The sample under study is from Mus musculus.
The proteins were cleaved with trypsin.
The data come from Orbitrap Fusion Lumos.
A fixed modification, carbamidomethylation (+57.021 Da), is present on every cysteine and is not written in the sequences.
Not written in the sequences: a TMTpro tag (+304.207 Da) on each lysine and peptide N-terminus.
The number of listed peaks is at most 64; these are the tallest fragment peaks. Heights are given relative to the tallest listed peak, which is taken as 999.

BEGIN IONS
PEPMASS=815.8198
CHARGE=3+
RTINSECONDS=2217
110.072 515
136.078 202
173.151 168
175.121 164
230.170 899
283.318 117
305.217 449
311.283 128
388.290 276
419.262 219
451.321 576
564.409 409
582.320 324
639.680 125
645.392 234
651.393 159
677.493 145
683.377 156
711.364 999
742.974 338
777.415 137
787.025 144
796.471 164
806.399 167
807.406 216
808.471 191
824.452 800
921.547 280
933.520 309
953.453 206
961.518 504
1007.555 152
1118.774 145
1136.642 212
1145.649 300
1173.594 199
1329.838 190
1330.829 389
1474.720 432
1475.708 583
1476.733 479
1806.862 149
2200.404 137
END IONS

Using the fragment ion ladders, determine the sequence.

Precursor (3+) at m/z 815.8198: neutral mass 2444.438 Da.

Start at 19.018 (water plus a proton) and follow the y series from the C-terminus:
y1 451.321: +432.303 = K(+304.21)
y2 564.409: +113.088 = L/I
y3 677.493: +113.084 = L/I
Delta mass, final y ion to intact peptide (MH+): 1767.95 = an unresolved gap

Series: b; read from: N-terminus; start: a proton (1.007):
b1 419.262: +418.255 = N with the terminal +304.21
b2 582.320: +163.058 = Y
b3 711.364: +129.044 = E
b4 824.452: +113.088 = L/I
b5 961.518: +137.066 = H
b7 1173.594: +212.076 = tentatively D + P, order unknown

Across the two ladders, b 1173.594 to the complement of y 677.493: 595.37 = tentatively K(+304.21) + Y, order unknown

These steps get as far as NYELH<212.076><595.37>LLK, leaving the gaps open. L = Leu or Ile.

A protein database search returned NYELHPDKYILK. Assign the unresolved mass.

212.076 Da is PD, whose residues add up to 212.080.
595.37 Da is K(tmtpro)Y, whose residues add up to 595.365.
Calculated mass 2444.425 Da; observed 2444.438 Da.

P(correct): 0.99
Peak assignments: y1 451.32; y2 564.41; y3 677.49; y7++ 742.97; b1 419.26; b2 582.32; b3 711.36; b4 824.45; b5 961.52; b7 1173.59; a3 683.38; a5 933.52; internal PDK 645.39; internal PDKYI 921.55; H immonium 110.07; Y immonium 136.08; whole tag 305.22